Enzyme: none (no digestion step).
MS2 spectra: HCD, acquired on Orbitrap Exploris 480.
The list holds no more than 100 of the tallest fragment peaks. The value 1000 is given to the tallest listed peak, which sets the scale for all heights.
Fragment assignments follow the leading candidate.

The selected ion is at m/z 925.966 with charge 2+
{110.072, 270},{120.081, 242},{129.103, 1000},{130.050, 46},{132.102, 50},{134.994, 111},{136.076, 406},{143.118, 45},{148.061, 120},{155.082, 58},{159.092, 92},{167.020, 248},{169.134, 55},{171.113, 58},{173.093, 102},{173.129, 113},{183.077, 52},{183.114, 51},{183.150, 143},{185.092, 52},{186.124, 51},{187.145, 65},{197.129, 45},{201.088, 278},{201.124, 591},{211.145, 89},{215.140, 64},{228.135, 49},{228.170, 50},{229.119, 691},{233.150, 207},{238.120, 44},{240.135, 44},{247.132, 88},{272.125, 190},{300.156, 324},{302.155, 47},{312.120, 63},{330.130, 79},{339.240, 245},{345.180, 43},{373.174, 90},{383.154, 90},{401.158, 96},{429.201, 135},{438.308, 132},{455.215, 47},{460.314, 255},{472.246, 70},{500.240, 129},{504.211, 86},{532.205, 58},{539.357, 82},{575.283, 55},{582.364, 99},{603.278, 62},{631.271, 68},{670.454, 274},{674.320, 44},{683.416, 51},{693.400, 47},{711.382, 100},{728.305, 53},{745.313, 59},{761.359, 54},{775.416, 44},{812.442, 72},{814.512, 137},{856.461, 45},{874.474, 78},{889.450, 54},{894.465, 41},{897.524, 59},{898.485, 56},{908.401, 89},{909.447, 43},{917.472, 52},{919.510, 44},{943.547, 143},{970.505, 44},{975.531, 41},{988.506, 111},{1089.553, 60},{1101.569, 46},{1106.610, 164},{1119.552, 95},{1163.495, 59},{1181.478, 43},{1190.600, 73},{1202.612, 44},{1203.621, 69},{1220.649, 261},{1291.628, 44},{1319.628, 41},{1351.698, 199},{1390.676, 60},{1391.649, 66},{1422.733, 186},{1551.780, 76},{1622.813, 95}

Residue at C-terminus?
Leucine or isoleucine [L/I].

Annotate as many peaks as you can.
132.102 (y1 +L), 233.150 (y2 +T), 460.314 (y4 +KV), 670.454 (y6 +PI), 814.512 (y8 +GS), 943.547 (y9 +E), 1106.610 (y10 +Y), 1220.649 (y11 +N), 1351.698 (y12 +M), 1422.733 (y13 +A), 1551.780 (y14 +E), 1622.813 (y15 +A), 229.119 (b2 +VE), 300.156 (b3 +A), 429.201 (b4 +E), 500.240 (b5 +A), 631.271 (b6 +M), 745.313 (b7 +N), 1181.478 (b11), 215.140 (y2-H2O), 1203.621 (y11-NH3), 201.124 (a2), 603.278 (a6), 272.125 (int. AEA), 312.120 (int. EAE-H2O), 330.130 (int. EAE), 339.240 (int. PIK), 438.308 (int. PIKV), 539.357 (int. PIKVT), 136.076 (imm Y)

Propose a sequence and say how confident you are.
#1 VEAEAMNYEGSPIKVTL - 99%

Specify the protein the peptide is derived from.
Nucleophosmin (NPM1, P06748, Homo sapiens), residues 60 to 76.

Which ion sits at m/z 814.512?
Ion y8 is the peak at m/z 814.512: the last 8 residues (GSPIKVTL), charge 1+.

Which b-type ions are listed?
b2, b3, b4, b5, b6, b7 and b11.

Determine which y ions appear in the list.
y1, y2, y4, y6, y8, y9, y10, y11, y12, y13, y14 and y15.